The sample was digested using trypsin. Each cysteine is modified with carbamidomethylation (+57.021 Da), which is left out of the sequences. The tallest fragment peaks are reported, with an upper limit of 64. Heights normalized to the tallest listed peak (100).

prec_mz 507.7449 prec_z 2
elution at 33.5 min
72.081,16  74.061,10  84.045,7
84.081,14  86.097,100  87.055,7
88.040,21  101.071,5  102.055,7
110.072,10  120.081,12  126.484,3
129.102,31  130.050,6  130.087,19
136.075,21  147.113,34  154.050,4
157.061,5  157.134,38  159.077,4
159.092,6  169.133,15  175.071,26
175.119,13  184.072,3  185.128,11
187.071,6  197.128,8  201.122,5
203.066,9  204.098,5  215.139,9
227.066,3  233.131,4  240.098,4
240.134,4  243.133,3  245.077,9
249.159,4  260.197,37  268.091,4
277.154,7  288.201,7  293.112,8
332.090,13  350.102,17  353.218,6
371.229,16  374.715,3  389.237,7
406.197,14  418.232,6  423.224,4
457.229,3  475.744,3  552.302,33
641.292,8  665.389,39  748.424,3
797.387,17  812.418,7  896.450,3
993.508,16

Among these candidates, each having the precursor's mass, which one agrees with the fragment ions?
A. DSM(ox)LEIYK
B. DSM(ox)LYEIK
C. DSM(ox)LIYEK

B
Matched b and y ions by option: 6 for A, 8 for B and 6 for C.

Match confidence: confident, 99%
Matched peaks:
* 84.05 = imm. E-H2O
* 84.08 = imm. K-NH3
* 86.10 = imm. L/I
* 88.04 = a1
* 102.06 = imm. E
* 129.10 = y1-H2O
* 130.09 = y1-NH3
* 136.08 = imm. Y
* 147.11 = y1
* 175.07 = a2
* 203.07 = b2
* 215.14 = EI-CO internal
* 243.13 = EI internal
* 249.16 = LY-CO internal
* 260.20 = y2
* 277.15 = LY internal
* 293.11 = YE internal
* 332.09 = b3-H2O
* 350.10 = b3
* 371.23 = y3-H2O
* 389.24 = y3
* 406.20 = LYE internal
* 475.74 = parent-CH4SO++
* 552.30 = y4
* 665.39 = y5
* 748.42 = y6-CH4SO
* 812.42 = y6